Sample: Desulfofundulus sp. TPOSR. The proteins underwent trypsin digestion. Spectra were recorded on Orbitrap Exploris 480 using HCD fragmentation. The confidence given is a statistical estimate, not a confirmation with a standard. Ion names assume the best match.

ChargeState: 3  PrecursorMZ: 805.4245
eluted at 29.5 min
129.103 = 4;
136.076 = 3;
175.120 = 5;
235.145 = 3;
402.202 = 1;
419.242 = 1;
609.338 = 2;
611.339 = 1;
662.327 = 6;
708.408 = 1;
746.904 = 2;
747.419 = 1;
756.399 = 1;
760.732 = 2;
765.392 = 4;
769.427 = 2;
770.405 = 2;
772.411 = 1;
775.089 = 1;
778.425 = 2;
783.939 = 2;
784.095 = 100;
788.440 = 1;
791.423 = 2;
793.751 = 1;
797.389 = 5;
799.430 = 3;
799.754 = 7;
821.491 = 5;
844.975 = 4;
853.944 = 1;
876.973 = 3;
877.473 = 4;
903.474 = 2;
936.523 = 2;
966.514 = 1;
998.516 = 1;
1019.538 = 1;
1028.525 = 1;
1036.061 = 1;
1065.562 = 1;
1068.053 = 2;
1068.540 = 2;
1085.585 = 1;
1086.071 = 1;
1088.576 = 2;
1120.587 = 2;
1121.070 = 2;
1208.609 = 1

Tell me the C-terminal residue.
The residue is arginine (R).

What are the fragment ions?
175.120: y1 +R
609.338: y5
708.408: y6 +V
821.491: y7 +L
936.523: y8 +D
1065.562: y9 +E
611.339: y10++ +R
746.904: y13++ +GIT
876.973: y15++ +LM[Oxidation]
998.516: y17++ +QD
419.242: b3 +YVR
662.327: b5 +QD
797.389: b13++
853.944: b14++ +L
903.474: b15++ +V
1028.525: b17++ +YS
1120.587: b19++ +IA
844.975: y15-CH4SO++
966.514: y17-CH4SO++
1068.053: y18-NH3++
235.145: a2
784.095: precursor-CH4SO+++
799.430: precursor-H2O+++
799.754: precursor-NH3+++
136.076: immonium Y
877.473: y15++ isotope

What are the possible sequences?
* YVRQDLM[Oxidation]GITREDLVYSIAR: secure

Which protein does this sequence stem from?
Adenosine-5'-phosphosulfate reductase alpha subunit (apsA, Q8VRT8, Desulfofundulus thermobenzoicus), residues 20 to 39; it is shared, with other genes numbering 1.

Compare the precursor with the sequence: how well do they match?
The theoretical value, m/z 805.4214, yields a relative error of +3.8 ppm.

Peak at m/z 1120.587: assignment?
m/z 1120.587, ion b19++, the first 19 residues (YVRQDLMGITREDLVYSIA), charge 2+.